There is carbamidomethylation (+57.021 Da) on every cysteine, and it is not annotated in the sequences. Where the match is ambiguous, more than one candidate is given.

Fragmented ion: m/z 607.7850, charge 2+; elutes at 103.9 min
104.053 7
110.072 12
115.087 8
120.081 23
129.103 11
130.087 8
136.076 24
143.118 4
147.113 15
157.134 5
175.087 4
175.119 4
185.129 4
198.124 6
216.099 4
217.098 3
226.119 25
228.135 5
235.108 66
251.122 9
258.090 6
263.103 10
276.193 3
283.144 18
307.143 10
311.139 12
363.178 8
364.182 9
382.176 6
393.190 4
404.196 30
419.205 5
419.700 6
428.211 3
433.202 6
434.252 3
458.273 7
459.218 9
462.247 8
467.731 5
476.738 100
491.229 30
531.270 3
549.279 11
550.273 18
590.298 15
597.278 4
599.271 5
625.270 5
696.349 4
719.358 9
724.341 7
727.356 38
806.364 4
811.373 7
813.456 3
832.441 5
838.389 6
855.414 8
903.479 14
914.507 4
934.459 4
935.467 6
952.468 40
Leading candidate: DFPQHVSPCK
Conf.: almost certain, 99%
Modifications: only the fixed ones
Formula: C53H79N15O16S
Theoretical neutral mass: 1213.5550 Da
Precursor error: +0.4 ppm
Share of listed intensity explained: 74%
Cleavages seen: 9 of 9
Cleavage: one end was not made by the enzyme
Residues the ladder does not order: none
Fragment matches:
| m/z | ion |
|---|---|
| 110.072 | H immonium |
| 120.081 | F immonium |
| 129.103 | y(1)-H2O |
| 130.087 | y(1)-NH3 |
| 147.113 | y(1) |
| 198.124 | internal-PQ-CO |
| 226.119 | internal-PQ |
| 235.108 | a(2) |
| 258.090 | internal-PC |
| 263.103 | b(2) |
| 307.143 | y(2) |
| 363.178 | internal-PQH |
| 364.182 | y(6)^2 |
| 404.196 | y(3) |
| 419.205 | y(7)-H2O^2 |
| 419.700 | y(7)-NH3^2 |
| 428.211 | y(7)^2 |
| 462.247 | internal-PQHV |
| 467.731 | y(8)-H2O^2 |
| 476.738 | y(8)^2 |
| 491.229 | y(4) |
| 549.279 | internal-PQHVS |
| 550.273 | y(9)^2 |
| 590.298 | y(5) |
| 597.278 | a(5) |
| 599.271 | precursor-NH3^2 |
| 625.270 | b(5) |
| 696.349 | a(6) |
| 724.341 | b(6) |
| 727.356 | y(6) |
| 811.373 | b(7) |
| 838.389 | y(7)-NH3 |
| 855.414 | y(7) |
| 934.459 | y(8)-H2O |
| 952.468 | y(8) |

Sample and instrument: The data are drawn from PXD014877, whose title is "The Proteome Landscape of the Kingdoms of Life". Experimental condition: organism: Gallus gallus; fraction: high-pH fraction 7. Cleavage enzyme: trypsin. Peptides were fragmented with HCD and the spectra were recorded on Q Exactive.